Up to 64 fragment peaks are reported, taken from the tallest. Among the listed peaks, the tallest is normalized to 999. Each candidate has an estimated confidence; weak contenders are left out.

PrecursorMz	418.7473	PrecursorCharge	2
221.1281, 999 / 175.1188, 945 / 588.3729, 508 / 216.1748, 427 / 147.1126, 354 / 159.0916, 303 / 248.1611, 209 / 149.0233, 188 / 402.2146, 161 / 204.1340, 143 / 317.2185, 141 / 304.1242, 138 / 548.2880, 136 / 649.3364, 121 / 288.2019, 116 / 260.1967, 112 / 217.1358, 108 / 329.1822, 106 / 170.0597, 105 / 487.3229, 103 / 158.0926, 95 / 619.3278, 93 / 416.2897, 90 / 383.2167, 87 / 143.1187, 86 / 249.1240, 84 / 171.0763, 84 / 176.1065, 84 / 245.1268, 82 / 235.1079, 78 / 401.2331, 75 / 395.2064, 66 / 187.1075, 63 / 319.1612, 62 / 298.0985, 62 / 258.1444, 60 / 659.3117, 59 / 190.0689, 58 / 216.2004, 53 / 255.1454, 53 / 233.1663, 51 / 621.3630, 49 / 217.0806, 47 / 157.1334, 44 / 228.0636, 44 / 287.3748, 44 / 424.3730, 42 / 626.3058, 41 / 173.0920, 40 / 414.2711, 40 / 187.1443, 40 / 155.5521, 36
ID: TFTAVGIK
How sure: 0.99
Not ruled out: -
Mods: none
Chemical formula: C39H65N9O11
Theoretical neutral mass: 835.4804 Da
Matched intensity: 34%
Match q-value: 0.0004
Source protein: Constitutive coactivator of peroxisome proliferator-activated receptor gamma (FAM120B, A6QNT4)
Protein positions: 77-84
Observed mass: 835.480 Da
Residues the ladder does not order: T1-F2
Assigned peaks:
221.1281, 999 a2 / 175.1188, 945 ? / 588.3729, 508 y6 / 216.1748, 427 ? / 147.1126, 354 y1 / 159.0916, 303 ? / 248.1611, 209 ? / 149.0233, 188 ? / 402.2146, 161 ? / 204.1340, 143 ? / 317.2185, 141 y3 / 304.1242, 138 ? / 548.2880, 136 ? / 649.3364, 121 ? / 288.2019, 116 ? / 260.1967, 112 y2 / 217.1358, 108 ? / 329.1822, 106 int(TAVG) / 170.0597, 105 ? / 487.3229, 103 y5 / 158.0926, 95 ? / 619.3278, 93 ? / 416.2897, 90 y4 / 383.2167, 87 ? / 143.1187, 86 ? / 249.1240, 84 b2 / 171.0763, 84 ? / 176.1065, 84 ? / 245.1268, 82 ? / 235.1079, 78 ? / 401.2331, 75 ? / 395.2064, 66 ? / 187.1075, 63 ? / 319.1612, 62 ? / 298.0985, 62 ? / 258.1444, 60 ? / 659.3117, 59 ? / 190.0689, 58 ? / 216.2004, 53 ? / 255.1454, 53 ? / 233.1663, 51 ? / 621.3630, 49 ? / 217.0806, 47 ? / 157.1334, 44 ? / 228.0636, 44 ? / 287.3748, 44 ? / 424.3730, 42 ? / 626.3058, 41 ? / 173.0920, 40 ? / 414.2711, 40 ? / 187.1443, 40 ? / 155.5521, 36 ?

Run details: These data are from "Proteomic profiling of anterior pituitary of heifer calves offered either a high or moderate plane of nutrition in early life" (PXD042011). Sample origin: Bos taurus. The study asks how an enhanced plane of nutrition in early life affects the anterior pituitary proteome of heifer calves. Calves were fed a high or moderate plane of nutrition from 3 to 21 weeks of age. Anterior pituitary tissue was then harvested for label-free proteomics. Cleaved with trypsin. Mass spectrometer: Q Exactive HF. Fragmentation method: HCD.